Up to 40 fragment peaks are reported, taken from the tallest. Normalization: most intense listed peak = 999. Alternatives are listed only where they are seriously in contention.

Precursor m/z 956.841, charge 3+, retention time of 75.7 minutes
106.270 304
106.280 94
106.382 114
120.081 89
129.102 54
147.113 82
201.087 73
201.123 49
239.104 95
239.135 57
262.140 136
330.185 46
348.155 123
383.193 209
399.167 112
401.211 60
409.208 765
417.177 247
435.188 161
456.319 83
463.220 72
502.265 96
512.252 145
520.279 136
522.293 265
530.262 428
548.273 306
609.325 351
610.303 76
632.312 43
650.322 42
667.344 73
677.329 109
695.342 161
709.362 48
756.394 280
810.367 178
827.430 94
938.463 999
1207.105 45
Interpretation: AVESLRAISHEHSPSDLEAHFVPLVK (prob. 60%)
Measured neutral mass: 2867.501 Da
Ions assigned: Imm-F 120.081; y4 456.319; y1 147.113; y1-H2O 129.102; b13++ 709.362; b22++ 1207.105

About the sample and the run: The material is from Mus musculus. Sample details: strain: C57BL/10J; extract: SDS lysate, MED FASP LysC and trypsin digest. The enzyme used for digestion was trypsin. The fragmentation method was HCD, and the measurements were made on Q Exactive HF.